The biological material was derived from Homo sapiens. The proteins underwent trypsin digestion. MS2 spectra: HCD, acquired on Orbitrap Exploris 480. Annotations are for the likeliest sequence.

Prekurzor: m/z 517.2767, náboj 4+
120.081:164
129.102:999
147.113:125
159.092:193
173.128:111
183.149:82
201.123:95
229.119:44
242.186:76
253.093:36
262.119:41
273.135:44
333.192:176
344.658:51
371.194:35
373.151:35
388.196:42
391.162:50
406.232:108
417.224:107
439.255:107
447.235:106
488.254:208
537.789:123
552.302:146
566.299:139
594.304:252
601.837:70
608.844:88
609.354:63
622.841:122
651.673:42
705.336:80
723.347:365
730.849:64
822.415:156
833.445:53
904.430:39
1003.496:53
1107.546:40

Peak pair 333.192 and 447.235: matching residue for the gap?
The spacing of 114.043 matches asparagine (N), whose residue mass is 114.043.

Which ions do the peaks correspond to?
{"y1-18": 129.102, "y5": 723.347, "y4": 594.304, "y8-17^2": 488.254, "immonium W": 159.092, "y2": 333.192, "immonium F": 120.081, "y6": 822.415, "b10^2": 566.299, "y1": 147.113, "b9^2": 537.789, "b11^2": 622.841, "internal VT-28": 173.128, "y3": 447.235, "internal VT": 201.123, "y5-18": 705.336, "b2": 242.186, "internal EFN": 391.162, "internal VE": 229.119, "y16^3": 651.673, "internal FN": 262.119, "y9": 1107.546, "internal HD": 253.093, "internal EFN-18": 373.151}

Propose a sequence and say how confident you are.
#1 IKVTHDHKDGIVEFNWK (very high, 99%)

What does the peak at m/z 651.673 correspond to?
The m/z 651.673 peak is y16^3, meaning the last 16 residues (KVTHDHKDGIVEFNWK), charge 3+.

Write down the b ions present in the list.
b2, b9, b10 and b11.

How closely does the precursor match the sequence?
Theory gives m/z 517.2759; the error is then +1.5 ppm.

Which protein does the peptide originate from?
DNA topoisomerase 3-alpha (TOP3A, Q13472), residues 270 to 286.